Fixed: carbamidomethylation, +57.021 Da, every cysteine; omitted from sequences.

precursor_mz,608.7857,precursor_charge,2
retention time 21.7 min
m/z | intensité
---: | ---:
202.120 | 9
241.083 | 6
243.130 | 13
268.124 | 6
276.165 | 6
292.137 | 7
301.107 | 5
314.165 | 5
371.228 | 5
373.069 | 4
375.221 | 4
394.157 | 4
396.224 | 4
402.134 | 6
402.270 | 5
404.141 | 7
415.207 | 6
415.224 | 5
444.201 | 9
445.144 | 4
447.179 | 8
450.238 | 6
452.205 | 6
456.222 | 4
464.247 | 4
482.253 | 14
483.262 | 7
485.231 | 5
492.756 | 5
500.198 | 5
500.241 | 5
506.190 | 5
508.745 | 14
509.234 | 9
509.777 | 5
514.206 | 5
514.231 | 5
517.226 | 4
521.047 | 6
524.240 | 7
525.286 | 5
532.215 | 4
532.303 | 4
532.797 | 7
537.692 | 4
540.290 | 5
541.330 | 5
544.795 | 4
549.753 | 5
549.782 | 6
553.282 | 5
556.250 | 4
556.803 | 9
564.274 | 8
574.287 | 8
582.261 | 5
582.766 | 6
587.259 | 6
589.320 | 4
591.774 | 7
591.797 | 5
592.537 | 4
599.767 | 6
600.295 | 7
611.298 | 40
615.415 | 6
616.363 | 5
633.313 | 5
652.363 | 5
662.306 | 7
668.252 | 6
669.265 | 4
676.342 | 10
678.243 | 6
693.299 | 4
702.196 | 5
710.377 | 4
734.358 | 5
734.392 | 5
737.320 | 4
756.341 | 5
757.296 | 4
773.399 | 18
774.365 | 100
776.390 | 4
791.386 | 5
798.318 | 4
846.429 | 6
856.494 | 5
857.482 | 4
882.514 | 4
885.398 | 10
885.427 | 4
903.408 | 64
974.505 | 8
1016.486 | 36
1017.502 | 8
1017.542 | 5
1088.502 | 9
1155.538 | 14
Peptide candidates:
* AEIEYETYAK, probability 0.99
Modified residues: none
Molecular formula: C55H81N11O20
Mass error: -7.5 ppm
Observed mass: 1215.557 Da
Fragment ions:
482.253,y4
611.298,y5
774.365,y6
903.408,y7
452.205,y7(2+)
1016.486,y8
508.745,y8(2+)
314.165,b3
464.247,y4-H2O
756.341,y6-H2O
885.398,y7-H2O
394.157,YET internal

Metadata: Digestion of the proteins employed trypsin.